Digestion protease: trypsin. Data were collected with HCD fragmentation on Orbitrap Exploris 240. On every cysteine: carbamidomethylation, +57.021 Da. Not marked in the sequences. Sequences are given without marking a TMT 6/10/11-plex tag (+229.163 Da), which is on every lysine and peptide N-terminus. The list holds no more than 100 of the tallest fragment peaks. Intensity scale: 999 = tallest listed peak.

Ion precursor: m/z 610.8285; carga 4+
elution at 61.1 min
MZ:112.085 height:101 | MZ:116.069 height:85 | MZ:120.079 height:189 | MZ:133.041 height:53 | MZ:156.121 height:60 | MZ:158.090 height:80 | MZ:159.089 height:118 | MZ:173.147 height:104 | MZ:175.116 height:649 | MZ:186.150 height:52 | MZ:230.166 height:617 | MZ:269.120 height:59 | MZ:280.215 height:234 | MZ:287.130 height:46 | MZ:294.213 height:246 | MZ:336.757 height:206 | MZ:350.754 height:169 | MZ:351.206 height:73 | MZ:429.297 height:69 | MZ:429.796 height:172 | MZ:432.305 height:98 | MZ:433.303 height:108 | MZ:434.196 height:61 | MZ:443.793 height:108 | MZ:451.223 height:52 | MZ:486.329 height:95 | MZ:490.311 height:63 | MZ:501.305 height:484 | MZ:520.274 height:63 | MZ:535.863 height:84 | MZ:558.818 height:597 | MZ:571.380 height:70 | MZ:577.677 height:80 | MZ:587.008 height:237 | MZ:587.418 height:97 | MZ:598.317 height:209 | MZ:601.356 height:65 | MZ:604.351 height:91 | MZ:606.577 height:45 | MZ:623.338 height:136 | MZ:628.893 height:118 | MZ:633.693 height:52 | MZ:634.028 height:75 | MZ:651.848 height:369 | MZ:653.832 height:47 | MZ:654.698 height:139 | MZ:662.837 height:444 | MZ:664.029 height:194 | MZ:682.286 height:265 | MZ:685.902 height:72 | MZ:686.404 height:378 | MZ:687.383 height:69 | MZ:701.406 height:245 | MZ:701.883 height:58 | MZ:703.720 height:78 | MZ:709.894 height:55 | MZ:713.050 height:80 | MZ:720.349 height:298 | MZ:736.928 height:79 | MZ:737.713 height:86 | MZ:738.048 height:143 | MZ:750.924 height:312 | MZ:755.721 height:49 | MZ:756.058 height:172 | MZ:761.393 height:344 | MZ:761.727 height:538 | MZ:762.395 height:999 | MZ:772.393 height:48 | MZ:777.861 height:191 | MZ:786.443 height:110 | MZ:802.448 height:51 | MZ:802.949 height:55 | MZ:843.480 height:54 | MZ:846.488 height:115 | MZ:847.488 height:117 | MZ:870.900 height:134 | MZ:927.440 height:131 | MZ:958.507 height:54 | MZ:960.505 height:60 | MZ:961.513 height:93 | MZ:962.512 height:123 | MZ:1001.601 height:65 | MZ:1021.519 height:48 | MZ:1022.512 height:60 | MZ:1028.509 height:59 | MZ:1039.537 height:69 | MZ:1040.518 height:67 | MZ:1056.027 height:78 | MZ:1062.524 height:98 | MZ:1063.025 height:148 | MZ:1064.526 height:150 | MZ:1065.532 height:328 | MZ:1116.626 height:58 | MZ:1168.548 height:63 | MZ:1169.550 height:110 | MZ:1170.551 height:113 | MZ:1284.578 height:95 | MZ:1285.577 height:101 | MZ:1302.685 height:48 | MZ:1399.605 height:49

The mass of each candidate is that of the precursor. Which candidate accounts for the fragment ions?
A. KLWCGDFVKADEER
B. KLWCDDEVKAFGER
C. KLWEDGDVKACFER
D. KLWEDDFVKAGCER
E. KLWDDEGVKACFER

E - KLWDDEGVKACFER. b and y ions that find a matching peak: 9 for A, 9 for B, 18 for C, 11 for D and 25 for E.

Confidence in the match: almost certain, 99%
Assignments: 112.085 (immonium R-17), 120.079 (immonium F), 133.041 (immonium C(cam)), 158.090 (y(1)-17), 159.089 (immonium W), 175.116 (y(1)), 230.166 (intact tag), 287.130 (y(2)-17), 294.213 (b(1)(2+)), 350.754 (b(2)(2+)), 429.297 (int. KA), 434.196 (y(3)-17), 443.793 (b(3)(2+)), 451.223 (y(3)), 501.305 (b(4)(2+)), 520.274 (y(6)(2+)), 558.818 (b(5)(2+)), 587.008 (b(9)(3+)), 587.418 (b(1)), 598.317 (y(8)(2+)), 606.577 (p-17(4+)), 623.338 (b(6)(2+)), 651.848 (b(7)(2+)), 653.832 (y(9)-18(2+)), 662.837 (y(9)(2+)), 664.029 (b(11)(3+)), 682.286 (y(5)), 713.050 (b(12)(3+)), 720.349 (y(10)(2+)), 756.058 (b(13)(3+)), 777.861 (y(11)(2+)), 870.900 (y(12)(2+)), 927.440 (y(13)(2+)), 1001.601 (b(4)), 1022.512 (y(6)-17), 1039.537 (y(6)), 1116.626 (b(5)), 1302.685 (b(7))